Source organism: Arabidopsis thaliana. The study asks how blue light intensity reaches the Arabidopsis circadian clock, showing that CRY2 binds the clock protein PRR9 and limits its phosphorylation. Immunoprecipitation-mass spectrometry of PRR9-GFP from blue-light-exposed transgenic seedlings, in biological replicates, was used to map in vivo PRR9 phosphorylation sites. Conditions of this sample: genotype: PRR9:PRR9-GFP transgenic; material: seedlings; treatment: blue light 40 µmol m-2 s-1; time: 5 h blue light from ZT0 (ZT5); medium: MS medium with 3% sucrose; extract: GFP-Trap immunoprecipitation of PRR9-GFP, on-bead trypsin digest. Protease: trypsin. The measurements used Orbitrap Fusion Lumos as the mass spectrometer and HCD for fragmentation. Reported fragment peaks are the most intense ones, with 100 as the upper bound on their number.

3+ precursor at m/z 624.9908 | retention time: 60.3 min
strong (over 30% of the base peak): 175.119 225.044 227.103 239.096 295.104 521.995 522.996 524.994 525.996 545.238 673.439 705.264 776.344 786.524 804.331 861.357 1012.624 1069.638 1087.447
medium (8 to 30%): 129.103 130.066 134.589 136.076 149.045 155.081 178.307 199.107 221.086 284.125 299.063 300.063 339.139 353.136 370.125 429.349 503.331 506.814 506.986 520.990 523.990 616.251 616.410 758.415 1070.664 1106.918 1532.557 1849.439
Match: [Carbamidomethyl]-SRDEC[Carbamidomethyl]VGPELGLSLKR
Confidence in the match: 65%
Neutral mass: 1871.951 Da
Interpreted peaks: y6 at 673.44, b7 at 861.36, y7 at 786.52, b5 at 705.26, b9 at 1087.45, a6 at 776.34, internal PE at 227.10, b6 at 804.33, y10 at 1069.64, y1 at 175.12, y9 at 1012.62, b4 at 545.24, y4 at 503.33, internal GPE at 284.13, y5 at 616.41, y9++ at 506.81, b5++ at 353.14, internal GP at 155.08, internal PE-CO at 199.11